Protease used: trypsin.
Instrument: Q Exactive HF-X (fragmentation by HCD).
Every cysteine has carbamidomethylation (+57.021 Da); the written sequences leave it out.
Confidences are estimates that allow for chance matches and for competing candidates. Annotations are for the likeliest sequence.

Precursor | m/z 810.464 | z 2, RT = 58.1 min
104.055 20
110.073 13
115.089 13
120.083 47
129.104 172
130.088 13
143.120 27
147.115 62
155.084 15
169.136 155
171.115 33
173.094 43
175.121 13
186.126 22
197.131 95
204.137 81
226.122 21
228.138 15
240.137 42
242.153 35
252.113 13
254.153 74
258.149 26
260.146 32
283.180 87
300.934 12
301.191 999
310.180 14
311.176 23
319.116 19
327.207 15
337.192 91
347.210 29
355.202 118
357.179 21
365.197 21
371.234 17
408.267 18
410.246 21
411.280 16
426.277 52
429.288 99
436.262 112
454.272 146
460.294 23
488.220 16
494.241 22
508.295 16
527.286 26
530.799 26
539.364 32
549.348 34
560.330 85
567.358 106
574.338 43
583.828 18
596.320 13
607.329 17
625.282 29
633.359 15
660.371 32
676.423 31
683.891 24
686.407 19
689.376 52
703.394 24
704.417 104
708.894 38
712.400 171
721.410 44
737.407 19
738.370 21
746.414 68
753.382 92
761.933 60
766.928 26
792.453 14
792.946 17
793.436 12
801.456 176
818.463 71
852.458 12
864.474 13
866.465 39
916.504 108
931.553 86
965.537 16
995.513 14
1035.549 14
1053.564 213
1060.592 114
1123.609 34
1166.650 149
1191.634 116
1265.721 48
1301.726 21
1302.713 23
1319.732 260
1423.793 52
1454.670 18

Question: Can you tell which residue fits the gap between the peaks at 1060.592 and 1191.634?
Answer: Spacing 131.042 -> methionine (M), residue mass 131.040.

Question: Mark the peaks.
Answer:
immonium M: 104.055
immonium H: 110.073
y1-H2O: 129.104
y1-NH3: 130.088
y1: 147.115
internal PG: 155.084
a2: 169.136
y2-H2O: 186.126
b2: 197.131
y2: 204.137
internal NI: 228.138
internal VGT-H2O: 240.137
internal HN: 252.113
b3: 254.153
internal VGT: 258.149
internal MK: 260.146
y3-H2O: 283.180
y3: 301.191
a4: 327.207
b4-H2O: 337.192
b4: 355.202
internal NIE: 357.179
internal IHN: 365.197
internal GTVI: 371.234
a5: 426.277
y4: 429.288
b5-H2O: 436.262
b5: 454.272
internal NIEM: 488.220
internal HNIE: 494.241
y9(2+): 527.286
b10(2+): 530.799
a6: 539.364
b6-H2O: 549.348
y5: 560.330
b6: 567.358
y10(2+): 583.828
b11(2+): 596.320
y11(2+): 633.359
b12(2+): 660.371
a7: 676.423
y12(2+): 683.891
b7-H2O: 686.407
y6: 689.376
y13-H2O(2+): 703.394
b7: 704.417
b13(2+): 708.894
y13(2+): 712.400
b14(2+): 737.407
y14(2+): 761.933
parent-H2O(2+): 801.456
b8: 818.463
y8: 916.504
b9: 931.553
y9-H2O: 1035.549
y9: 1053.564
b10: 1060.592
y10: 1166.650
b11: 1191.634
y11: 1265.721
b12-H2O: 1301.726
b12-NH3: 1302.713
b12: 1319.732
y13: 1423.793

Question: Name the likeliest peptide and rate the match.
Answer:
1) PVGTVIHNIEMKPGK [very high, 99%]